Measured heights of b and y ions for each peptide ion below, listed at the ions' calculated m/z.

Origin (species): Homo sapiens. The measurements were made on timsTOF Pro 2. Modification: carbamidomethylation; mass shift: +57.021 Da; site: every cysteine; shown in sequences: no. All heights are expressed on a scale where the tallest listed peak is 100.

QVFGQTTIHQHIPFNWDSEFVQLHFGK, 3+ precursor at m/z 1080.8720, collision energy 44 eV
351.203 52 y3
488.262 27 y4
601.346 22 y5
695.865 100 b12^2
729.404 56 y6
803.886 54 y13^2
925.947 30 y15^2
975.541 43 y8
1012.521 44 b9
1051.018 54 y17^2
1183.577 51 y19^2
1191.616 30 y10
1306.643 45 y11
1377.177 41 b23^2

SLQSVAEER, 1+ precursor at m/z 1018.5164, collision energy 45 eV
304.162 51 y2
416.214 22 b4
504.241 32 y4
515.282 100 b5
586.320 28 b6
603.310 65 y5
690.342 90 y6
818.400 85 y7

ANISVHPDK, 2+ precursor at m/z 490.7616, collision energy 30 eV
262.140 51 y2
359.193 57 y3
496.251 85 y4
595.320 22 y5
622.331 28 b6
682.352 100 y6
719.383 37 b7
795.436 55 y7
834.410 43 b8
909.479 23 y8

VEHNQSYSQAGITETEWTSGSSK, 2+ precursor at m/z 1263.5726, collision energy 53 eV
465.230 55 y5
480.220 39 b4
608.279 79 b5
695.311 47 b6
752.357 57 y7
858.374 52 b7
881.400 100 y8
982.448 64 y9
1073.465 61 b9
1212.538 42 y11
1382.643 42 y13
1453.681 23 y14

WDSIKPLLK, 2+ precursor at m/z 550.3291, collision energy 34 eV
373.281 62 y3
389.146 53 b3
470.334 50 y4
598.429 79 y5
630.325 60 b5
711.513 100 y6
798.545 63 y7
840.461 70 b7
913.572 66 y8

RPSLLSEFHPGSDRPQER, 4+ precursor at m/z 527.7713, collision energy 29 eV
341.193 40 b3
432.220 50 y3
444.220 88 y7^2
521.257 100 y9^2
529.273 72 y4
534.285 69 b9^2
589.787 48 y10^2
654.393 47 b6
663.321 42 y11^2
727.842 53 y12^2
783.436 97 b7
827.900 65 y14^2
930.504 81 b8
976.485 21 y17^2
1041.507 59 y9
1067.563 45 b9

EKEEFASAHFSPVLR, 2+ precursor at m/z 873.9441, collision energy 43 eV
387.187 97 b3
484.324 87 y4
516.230 69 b4
571.356 66 y5
663.298 74 b5
718.425 69 y6
855.484 93 y7
892.405 55 b8
926.521 92 y8
1013.553 60 y9
1176.532 100 b10
1360.701 39 y12
1489.743 45 y13

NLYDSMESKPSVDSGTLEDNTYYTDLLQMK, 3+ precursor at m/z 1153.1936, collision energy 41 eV
278.153 58 y2
406.212 25 y3
593.257 75 b5
632.380 70 y5
747.407 27 y6
848.455 52 y7
853.340 43 b7
1011.518 35 y8
1053.980 68 y18^2
1174.581 41 y9
1195.557 34 y21^2
1224.031 43 b22^2
1305.563 43 b23^2
1466.647 55 b13
1504.699 100 y12
1615.723 39 y28^2

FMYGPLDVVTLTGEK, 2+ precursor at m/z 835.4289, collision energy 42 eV
279.116 74 b2
434.225 71 y4
442.180 75 b3
547.309 76 y5
648.356 49 y6
747.425 100 y7
824.365 39 b7
846.493 64 y8
923.433 52 b8
961.520 40 y9
1074.604 13 y10
1171.657 56 y11
1228.678 88 y12
1391.742 61 y13

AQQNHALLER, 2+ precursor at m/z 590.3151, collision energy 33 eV
417.246 91 y3
442.204 77 b4
530.330 65 y4
579.263 51 b5
601.367 75 y5
738.426 100 y6
763.385 94 b7
852.469 80 y7
980.527 69 y8